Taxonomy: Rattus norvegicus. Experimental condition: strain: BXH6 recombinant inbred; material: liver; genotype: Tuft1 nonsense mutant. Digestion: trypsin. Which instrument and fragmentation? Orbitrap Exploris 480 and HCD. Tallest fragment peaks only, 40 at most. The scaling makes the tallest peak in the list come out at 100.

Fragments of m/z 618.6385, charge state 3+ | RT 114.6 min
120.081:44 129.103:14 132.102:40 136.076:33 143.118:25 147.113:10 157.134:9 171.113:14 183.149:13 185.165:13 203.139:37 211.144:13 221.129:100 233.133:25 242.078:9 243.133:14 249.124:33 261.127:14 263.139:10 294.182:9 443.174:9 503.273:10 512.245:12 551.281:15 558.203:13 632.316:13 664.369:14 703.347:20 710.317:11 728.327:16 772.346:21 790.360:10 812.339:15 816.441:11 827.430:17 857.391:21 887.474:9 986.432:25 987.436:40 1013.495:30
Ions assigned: 147.113 y1 +K; 294.182 y2 +F; 551.281 y4 +EQ; 664.369 y5 +I; 827.430 y6 +Y; 1013.495 y8 +GE; 261.127 b2 +M[Oxidation]L; 728.327 b7; 129.103 y1-H2O; 710.317 b7-H2O; 233.133 a2; 120.081 imm. F; 136.076 imm. Y
Leading candidate: M[Oxidation]LPDPGTLGEYIEQFK
ID confidence: 99%
PTMs: oxidation on M1
Chemical formula: C84H128N18O27S
Error: +1.1 ppm
Explained intensity: 31%
Cleavages seen: 8 of 15
Measured neutral mass: 1852.894 Da
Order not shown by the fragments: M1-L2, P3-T7, G9-E10, E13-Q14